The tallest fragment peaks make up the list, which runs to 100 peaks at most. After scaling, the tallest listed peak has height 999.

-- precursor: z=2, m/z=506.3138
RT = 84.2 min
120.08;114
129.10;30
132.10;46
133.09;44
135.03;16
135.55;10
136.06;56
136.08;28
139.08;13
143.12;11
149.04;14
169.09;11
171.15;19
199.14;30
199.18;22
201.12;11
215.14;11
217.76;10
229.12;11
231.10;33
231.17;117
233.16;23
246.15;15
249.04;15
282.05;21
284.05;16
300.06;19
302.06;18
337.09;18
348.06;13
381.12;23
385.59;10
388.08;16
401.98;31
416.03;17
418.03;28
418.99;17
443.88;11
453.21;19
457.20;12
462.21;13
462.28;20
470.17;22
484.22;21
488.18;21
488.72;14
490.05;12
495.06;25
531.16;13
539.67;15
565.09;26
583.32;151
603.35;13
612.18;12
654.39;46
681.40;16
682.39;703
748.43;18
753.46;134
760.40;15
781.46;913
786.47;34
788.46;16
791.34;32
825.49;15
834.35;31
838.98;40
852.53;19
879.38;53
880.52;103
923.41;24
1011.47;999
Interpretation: unassigned
Measured neutral mass: 1010.613 Da

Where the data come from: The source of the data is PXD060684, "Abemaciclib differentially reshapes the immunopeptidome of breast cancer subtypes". Material from Homo sapiens was analysed. Experimental condition: strain: CAMA-1; material: cell line; health: breast adenocarcinoma (HR+); treatment: abemaciclib. Data were acquired on peptides that had not been treated with a protease. Spectra were acquired on LTQ FT.